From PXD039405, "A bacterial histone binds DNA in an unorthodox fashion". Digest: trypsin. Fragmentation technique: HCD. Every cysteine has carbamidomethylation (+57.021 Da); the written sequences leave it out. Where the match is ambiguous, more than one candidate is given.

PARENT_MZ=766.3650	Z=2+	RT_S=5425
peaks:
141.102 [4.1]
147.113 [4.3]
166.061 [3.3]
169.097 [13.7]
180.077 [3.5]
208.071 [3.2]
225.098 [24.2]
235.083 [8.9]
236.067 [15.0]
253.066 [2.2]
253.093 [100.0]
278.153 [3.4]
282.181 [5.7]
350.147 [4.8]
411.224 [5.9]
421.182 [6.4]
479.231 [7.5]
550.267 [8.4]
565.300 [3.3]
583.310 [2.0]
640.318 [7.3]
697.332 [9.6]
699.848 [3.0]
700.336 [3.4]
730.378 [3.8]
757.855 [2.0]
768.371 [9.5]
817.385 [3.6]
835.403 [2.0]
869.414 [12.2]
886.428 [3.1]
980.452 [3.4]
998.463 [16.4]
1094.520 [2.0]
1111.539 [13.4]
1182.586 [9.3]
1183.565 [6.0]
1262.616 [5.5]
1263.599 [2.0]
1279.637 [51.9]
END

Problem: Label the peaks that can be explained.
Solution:
147.11 y1 +K
278.15 y2 +M
479.23 y4 +NS
550.27 y5 +A
697.33 y6 +F
768.37 y7 +A
869.41 y8 +T
998.46 y9 +E
1111.54 y10 +I
1182.59 y11 +A
1279.64 y12 +P
640.32 y12 2+
253.09 b2 +DH
350.15 b3 +P
421.18 b4 +A
835.40 b8
980.45 y9-H2O
1094.52 y10-NH3
1262.62 y12-NH3
699.85 y13-H2O 2+
700.34 y13-NH3 2+
235.08 b2-H2O
817.39 b8-H2O
225.10 a2
757.86 parent-NH3 2+
141.10 int PA-CO
169.10 int PA
282.18 int PAI
411.22 int PAIE
583.31 int PAIETA

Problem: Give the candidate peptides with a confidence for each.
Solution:
1. DHPAIETAFANSMK: very high, 99%

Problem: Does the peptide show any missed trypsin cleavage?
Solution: No site was missed.

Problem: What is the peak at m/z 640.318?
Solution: At m/z 640.318: y12 2+, corresponding to the last 12 residues (PAIETAFANSMK), charge 2+.

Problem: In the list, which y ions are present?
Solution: y1, y2, y4, y5, y6, y7, y8, y9, y10, y11 and y12.